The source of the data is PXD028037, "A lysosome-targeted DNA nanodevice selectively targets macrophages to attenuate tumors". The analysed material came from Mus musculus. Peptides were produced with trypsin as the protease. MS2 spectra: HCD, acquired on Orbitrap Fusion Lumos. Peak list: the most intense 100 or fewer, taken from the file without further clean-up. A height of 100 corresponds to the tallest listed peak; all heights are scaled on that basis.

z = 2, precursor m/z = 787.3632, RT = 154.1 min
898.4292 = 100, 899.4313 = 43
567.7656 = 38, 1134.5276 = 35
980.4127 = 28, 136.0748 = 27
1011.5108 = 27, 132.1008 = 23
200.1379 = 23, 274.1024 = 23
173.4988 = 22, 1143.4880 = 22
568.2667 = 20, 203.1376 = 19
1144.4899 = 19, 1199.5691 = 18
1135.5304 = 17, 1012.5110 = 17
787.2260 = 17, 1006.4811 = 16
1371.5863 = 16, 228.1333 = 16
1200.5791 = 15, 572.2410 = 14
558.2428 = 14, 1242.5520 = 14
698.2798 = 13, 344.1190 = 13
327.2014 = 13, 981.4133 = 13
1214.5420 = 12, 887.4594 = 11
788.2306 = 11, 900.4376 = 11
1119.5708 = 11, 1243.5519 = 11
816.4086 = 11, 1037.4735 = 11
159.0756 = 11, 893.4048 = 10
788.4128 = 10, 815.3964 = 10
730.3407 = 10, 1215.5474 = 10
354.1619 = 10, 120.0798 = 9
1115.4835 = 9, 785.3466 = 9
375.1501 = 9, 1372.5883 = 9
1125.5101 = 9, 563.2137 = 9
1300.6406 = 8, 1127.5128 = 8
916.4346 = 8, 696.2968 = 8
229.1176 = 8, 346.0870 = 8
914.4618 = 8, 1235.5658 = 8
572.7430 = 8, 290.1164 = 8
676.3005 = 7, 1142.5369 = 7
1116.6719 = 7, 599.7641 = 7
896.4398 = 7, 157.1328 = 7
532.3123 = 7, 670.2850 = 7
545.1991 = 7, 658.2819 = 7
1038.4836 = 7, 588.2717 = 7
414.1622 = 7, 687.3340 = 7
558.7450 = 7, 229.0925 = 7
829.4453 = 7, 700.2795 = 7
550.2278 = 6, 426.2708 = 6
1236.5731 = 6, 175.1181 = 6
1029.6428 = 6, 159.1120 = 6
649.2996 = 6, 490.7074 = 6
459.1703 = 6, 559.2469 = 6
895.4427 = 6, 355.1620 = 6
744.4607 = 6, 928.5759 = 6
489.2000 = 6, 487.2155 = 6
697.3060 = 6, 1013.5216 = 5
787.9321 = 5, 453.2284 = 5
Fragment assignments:
y1 132.1008
y2 203.1376
y3 354.1619
y4 453.2284
y6 730.3407
y8 898.4292
y9 1011.5108
y10 1142.5369
y11 1199.5691
y12 1300.6406
b2 159.0756
b3 274.1024
b4 375.1501
b6 563.2137
b7 676.3005
b13 1371.5863
y10-NH3 1125.5101
b5-H2O 414.1622
b6-H2O 545.1991
b7-H2O 658.2819
internal TGM 290.1164
internal PANYVE[+21.9819] 696.2968
immonium Y 136.0748
internal PANYVE[+21.9819] 13C 697.3060
y8 13C 899.4313
y8 13C2 900.4376
y9 13C 1012.5110
y9 13C2 1013.5216
y11 13C 1200.5791
b13 13C 1372.5883
Hits:
1) TGDTGMLPANYVEAI plus a sodium ion in place of a proton (+21.982 Da), site not determined, probability 90%
Organism: Mus musculus